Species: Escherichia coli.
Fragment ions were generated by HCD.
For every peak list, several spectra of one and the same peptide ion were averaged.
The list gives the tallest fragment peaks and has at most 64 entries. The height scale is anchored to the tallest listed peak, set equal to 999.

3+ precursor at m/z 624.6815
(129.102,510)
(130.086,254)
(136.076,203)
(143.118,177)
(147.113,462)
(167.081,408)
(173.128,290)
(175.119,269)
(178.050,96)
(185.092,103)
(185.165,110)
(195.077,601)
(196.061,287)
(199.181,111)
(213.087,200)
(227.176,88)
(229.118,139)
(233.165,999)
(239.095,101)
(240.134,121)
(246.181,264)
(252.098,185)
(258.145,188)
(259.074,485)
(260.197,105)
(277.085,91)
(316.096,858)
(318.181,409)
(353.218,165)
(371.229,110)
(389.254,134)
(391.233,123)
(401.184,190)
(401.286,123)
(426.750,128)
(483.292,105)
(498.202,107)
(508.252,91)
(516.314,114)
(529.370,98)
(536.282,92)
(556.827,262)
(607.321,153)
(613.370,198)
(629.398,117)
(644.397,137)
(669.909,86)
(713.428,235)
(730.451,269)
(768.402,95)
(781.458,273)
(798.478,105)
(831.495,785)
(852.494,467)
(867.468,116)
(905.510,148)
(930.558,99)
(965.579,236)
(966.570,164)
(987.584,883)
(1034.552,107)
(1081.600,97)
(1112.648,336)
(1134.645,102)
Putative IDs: {"EM[+15.9949]GLSLIFIAHDLAVVK": 0.99}
Theoretical neutral mass: 1871.0227 Da
Explained intensity: 45%
Cleavages seen: 13 of 16
Fragment matches: 129.102 y1-H2O, 130.086 y1-NH3, 147.113 y1, 173.128 y3++, 213.087 b2-CH4SO, 240.134 internal-GLS-H2O, 246.181 y2, 258.145 internal-GLS, 259.074 b2-H2O, 277.085 b2, 316.096 b3-H2O, 371.229 internal-GLSL, 391.233 y7++, 426.750 y8++, 483.292 y9++, 529.370 y5, 556.827 y10++, 613.370 y11++, 644.397 y6, 669.909 y12++, 713.428 y13++, 781.458 y7, 798.478 y15++, 852.494 y8, 965.579 y9, 966.570 y9 M+1, 1112.648 y10